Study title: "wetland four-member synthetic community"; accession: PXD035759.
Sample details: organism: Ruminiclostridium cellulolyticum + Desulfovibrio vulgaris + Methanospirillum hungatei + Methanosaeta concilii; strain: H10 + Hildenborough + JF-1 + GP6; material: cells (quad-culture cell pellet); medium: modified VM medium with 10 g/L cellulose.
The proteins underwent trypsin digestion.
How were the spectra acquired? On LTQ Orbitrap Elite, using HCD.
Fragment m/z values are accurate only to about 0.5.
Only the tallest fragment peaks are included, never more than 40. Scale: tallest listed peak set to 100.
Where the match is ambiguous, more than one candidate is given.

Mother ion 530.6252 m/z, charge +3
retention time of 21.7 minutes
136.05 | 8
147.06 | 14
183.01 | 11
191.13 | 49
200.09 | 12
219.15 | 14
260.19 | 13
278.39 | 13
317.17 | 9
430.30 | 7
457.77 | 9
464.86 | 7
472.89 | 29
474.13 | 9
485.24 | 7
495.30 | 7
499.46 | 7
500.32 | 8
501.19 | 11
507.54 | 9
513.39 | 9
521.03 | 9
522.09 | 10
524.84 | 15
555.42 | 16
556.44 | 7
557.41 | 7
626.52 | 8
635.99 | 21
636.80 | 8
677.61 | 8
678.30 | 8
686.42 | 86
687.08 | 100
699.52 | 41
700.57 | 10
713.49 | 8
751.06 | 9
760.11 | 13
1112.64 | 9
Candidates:
- AFTTRGNESAPVVIK - near certain
Modifications: none
Formula: C70H116N20O22
Calculated monoisotopic mass: 1588.8573 Da
Mass error: -2.2 ppm
Backbone bonds with an ion: 9 of 14
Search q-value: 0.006
From protein: 3-phosphoshikimate 1-carboxyvinyltransferase (aroA, B8I5M2)
Location: 135-149
Precursor neutral mass: 1588.854 Da
Stretches of unproven order: T4-R5, G6-E8, P11-V13
Fragment matches: y1 = 147.06, a2 = 191.13, b2 = 219.15, y2 = 260.19, y5(2+) = 278.39, b8-18(2+) = 430.30, y10(2+) = 507.54, precursor-18(3+) = 524.84, y5 = 555.42, y5 isotope = 556.44, y6 = 626.52, y12(2+) = 635.99, y13-18(2+) = 677.61, y13(2+) = 686.42, y7 = 713.49, y14-18(2+) = 751.06, y14(2+) = 760.11